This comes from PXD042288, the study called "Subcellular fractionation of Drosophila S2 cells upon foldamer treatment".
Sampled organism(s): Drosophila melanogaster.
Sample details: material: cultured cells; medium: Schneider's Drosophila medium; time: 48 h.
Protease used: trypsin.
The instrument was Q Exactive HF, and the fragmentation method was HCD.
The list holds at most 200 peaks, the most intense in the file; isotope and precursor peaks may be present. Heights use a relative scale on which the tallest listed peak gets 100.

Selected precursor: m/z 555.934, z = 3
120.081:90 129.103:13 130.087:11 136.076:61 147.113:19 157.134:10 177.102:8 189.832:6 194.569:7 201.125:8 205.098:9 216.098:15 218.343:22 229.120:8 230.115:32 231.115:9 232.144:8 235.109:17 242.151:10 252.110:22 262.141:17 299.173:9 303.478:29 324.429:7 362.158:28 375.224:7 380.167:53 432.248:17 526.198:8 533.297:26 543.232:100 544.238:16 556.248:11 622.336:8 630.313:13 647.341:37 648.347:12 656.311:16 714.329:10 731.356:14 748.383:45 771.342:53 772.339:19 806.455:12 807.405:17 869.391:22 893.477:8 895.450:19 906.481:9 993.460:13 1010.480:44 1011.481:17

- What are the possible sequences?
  {"HNQYIDFTNTGLDK": "99%"}

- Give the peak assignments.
  120.081,Imm-F
129.103,y(1)-18
130.087,y(1)-17
136.076,Imm-Y
147.113,y(1)
201.125,int(ID-28)
216.098,int(TN)
229.120,int(ID)
252.110,b(2)
262.141,y(2)
362.158,b(3)-18
375.224,y(3)
380.167,b(3)
432.248,y(4)
526.198,b(4)-17
533.297,y(5)
543.232,b(4)
544.238,b(4) M+1
630.313,y(6)-17
647.341,y(6)
648.347,y(6) M+1
656.311,b(5)
731.356,y(7)-17
748.383,y(7)
771.342,b(6)
772.339,b(6) M+1
895.450,y(8)
993.460,y(9)-17
1010.480,y(9)
1011.481,y(9) M+1

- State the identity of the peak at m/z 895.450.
  The ion y(8) accounts for m/z 895.450: the last 8 residues (FTNTGLDK), charge 1+.

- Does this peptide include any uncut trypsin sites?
  Count: 0.